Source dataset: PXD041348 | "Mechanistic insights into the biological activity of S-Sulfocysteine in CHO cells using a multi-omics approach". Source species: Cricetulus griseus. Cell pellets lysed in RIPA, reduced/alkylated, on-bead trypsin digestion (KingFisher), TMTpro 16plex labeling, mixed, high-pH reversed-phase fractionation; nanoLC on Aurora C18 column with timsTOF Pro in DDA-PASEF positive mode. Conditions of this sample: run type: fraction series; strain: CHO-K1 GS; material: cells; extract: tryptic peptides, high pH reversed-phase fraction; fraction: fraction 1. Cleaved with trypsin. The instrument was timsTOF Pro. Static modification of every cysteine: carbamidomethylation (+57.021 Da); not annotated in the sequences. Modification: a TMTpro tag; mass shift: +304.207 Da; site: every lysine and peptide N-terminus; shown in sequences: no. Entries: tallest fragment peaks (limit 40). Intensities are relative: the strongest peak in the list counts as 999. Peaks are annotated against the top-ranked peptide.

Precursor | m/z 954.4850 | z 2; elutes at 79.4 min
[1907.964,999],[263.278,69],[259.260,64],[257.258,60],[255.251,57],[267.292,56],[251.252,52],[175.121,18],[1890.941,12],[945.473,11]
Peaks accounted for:
mz,ion
175.121,y1 +R
945.473,precursor-18(2+)
1907.964,precursor
Putative peptide: TEQDLALGTDAEGQR [0.60]
Measured neutral mass: 1906.955 Da